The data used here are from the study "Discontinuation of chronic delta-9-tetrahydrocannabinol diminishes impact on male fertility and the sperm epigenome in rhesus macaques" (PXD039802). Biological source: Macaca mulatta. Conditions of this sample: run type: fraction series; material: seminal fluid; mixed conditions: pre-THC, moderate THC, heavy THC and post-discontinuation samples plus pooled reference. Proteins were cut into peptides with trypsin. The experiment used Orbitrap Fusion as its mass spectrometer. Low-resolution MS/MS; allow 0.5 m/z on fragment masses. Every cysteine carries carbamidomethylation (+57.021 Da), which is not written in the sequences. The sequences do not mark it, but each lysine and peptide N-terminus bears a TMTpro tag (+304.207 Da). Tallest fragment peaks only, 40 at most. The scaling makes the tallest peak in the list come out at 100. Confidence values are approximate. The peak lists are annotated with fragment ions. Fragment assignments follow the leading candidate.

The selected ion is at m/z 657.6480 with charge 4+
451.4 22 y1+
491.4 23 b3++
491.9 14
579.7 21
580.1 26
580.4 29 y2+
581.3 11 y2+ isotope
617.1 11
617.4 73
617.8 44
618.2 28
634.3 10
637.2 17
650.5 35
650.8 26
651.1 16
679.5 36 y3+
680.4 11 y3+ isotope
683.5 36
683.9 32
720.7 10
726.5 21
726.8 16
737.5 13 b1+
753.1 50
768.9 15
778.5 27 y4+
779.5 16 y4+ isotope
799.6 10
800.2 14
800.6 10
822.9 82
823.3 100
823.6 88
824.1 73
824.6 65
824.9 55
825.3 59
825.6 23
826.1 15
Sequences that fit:
1. KEDCKYIVVEK (90%)
Modified residues: only the fixed ones | Elemental formula: C94[13C]28H203N19[15N]8O32S | Monoisotopic mass: 2626.5510 Da | Precursor error: +4.5 ppm | Explained intensity: 15% | Cleavages seen: 6 of 10 | Residues the ladder does not order: E2-D3, C4-I7